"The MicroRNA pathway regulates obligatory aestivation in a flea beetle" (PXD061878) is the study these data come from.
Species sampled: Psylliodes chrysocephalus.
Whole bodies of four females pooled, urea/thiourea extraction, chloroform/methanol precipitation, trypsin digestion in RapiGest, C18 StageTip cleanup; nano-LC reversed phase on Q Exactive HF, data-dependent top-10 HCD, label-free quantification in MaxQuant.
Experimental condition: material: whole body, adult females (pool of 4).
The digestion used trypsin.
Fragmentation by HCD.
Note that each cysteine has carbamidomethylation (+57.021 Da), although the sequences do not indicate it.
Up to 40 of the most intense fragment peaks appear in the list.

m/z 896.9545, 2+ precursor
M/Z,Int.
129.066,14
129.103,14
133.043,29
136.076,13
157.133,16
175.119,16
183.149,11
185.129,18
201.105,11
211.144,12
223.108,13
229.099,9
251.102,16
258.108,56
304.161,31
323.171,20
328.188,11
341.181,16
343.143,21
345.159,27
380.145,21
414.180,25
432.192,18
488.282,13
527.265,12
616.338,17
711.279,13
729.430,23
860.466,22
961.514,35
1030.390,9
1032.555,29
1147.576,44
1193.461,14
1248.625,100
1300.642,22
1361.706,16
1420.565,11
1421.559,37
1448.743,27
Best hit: ALCSITDATMLQAIER (prob. 99%)
Formula: C74H129N21O26S2; Theoretical neutral mass: 1791.8859 Da; Precursor mass error: +4.8 ppm; Backbone bonds with an ion: 13 of 15; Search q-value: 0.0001; Source protein: Coatomer subunit gamma (PSYICH_LOCUS15667, A0A9P0DBH8); Residues: 127-142; Species: Psylliodes chrysocephalus; Observed mass: 1791.894 Da
Fragment annotation: Imm-C(cam) 133.043, a2 157.133, y1 175.119, b2 185.129, y2 304.161, b3 345.159, b4-H2O 414.180, b4 432.192, y4 488.282, b5-H2O 527.265, y5 616.338, y6 729.430, y7 860.466, y8 961.514, y9 1032.555, y10 1147.576, y11 1248.625, y12 1361.706, y13 1448.743